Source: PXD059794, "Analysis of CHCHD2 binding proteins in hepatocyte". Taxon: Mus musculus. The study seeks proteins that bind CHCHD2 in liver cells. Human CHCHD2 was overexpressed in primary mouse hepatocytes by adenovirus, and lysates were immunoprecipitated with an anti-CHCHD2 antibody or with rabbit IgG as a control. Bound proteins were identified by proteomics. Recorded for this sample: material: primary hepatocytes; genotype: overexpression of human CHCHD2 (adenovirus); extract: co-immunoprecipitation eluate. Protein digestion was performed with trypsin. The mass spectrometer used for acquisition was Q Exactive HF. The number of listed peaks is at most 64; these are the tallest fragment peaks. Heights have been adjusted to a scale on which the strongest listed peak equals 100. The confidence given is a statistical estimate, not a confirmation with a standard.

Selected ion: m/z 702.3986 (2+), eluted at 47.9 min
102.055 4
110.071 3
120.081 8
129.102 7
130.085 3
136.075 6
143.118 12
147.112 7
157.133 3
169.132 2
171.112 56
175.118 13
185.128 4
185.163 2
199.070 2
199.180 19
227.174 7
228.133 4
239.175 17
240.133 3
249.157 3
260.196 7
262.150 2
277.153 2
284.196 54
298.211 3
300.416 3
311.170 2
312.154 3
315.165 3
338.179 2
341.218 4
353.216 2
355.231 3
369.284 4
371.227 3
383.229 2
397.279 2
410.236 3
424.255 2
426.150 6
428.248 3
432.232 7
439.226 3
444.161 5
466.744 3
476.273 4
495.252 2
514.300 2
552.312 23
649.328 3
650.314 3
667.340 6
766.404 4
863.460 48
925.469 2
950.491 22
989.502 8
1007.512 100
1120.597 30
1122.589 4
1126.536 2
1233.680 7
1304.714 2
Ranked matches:
  VALIGSPVDLTYR | 99%
PTMs: none; Share of listed intensity explained: 79%; Bonds covered: 12 of 12; From protein: NADH-ubiquinone oxidoreductase 75 kDa subunit, mitochondrial (Ndufs1, Q91VD9); Protein positions: 429-441; Protein's organism: Mus musculus; Measured neutral mass: 1402.783 Da; Residues whose order the peaks leave open: none
Annotated peaks:
mz,ion
175.118,y1
338.179,y2
439.226,y3
552.312,y4
667.340,y5
766.404,y6
863.460,y7
432.232,y7++
950.491,y8
1007.512,y9
1120.597,y10
1233.680,y11
1304.714,y12
171.112,b2
284.196,b3
397.279,b4
649.328,y5-H2O
650.314,y5-NH3
466.744,y8-H2O++
989.502,y9-H2O
495.252,y9-H2O++
143.118,a2
369.284,a4
157.133,internal-AL-CO
185.128,internal-AL
199.180,internal-LI-CO
227.174,internal-LI
298.211,internal-ALI
312.154,internal-PVD
355.231,internal-ALIG
371.227,internal-LIGS
136.075,immonium Y